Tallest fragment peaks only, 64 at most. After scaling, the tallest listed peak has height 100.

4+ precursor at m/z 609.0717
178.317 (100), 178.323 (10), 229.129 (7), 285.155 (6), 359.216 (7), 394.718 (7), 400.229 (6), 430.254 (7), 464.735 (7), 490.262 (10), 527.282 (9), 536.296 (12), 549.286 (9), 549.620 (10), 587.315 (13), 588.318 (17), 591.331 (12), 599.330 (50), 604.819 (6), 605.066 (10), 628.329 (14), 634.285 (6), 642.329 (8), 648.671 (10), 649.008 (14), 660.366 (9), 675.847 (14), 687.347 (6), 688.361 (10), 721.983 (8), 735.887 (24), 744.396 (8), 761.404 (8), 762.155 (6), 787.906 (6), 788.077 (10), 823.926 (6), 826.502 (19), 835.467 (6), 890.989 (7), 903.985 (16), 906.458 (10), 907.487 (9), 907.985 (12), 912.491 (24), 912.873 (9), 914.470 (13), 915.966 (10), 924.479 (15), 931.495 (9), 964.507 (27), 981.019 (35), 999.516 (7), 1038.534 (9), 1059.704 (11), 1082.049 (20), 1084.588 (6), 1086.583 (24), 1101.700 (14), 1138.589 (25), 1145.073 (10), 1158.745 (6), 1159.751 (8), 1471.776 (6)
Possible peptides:
1. KQYAEVVEEEKQLAQGLDSLR, probability 99%
Calculated monoisotopic mass: 2432.2547 Da; Mass error: +1.2 ppm; Cleavages seen: 14 of 20; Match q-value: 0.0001; Neutral mass: 2432.258 Da; Order not shown by the fragments: Q2-Y3, A4-E5, E9-K11, Q12-L13
Ion assignments:
981.019,c17++
964.507,c8
1138.589,c20++
735.887,z13++
1082.049,c19++
924.479,c16++
649.008,b17+++ isotope
675.847,c11++
907.985,y16++ isotope
549.620,b14+++ isotope
605.066,p-NH3++++ isotope
490.262,y4
915.966,b16++
1145.073,z20++
648.671,b17+++
907.487,y16++
549.286,b14+++
1038.534,c18++
660.366,y6
394.718,y7++
999.516,z18++
359.216,z3
604.819,p-NH3++++
787.906,b13++
1084.588,z10
835.467,c7
1471.776,z13+H

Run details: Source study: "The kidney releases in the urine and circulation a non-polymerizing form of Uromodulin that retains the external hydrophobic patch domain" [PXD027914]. Experimental condition: organism: Homo sapiens; method: Orbitrap Fusion Lumos, trypsin digest, EThcD. Peptides were produced with trypsin as the protease. Peptides were fragmented with EThcD.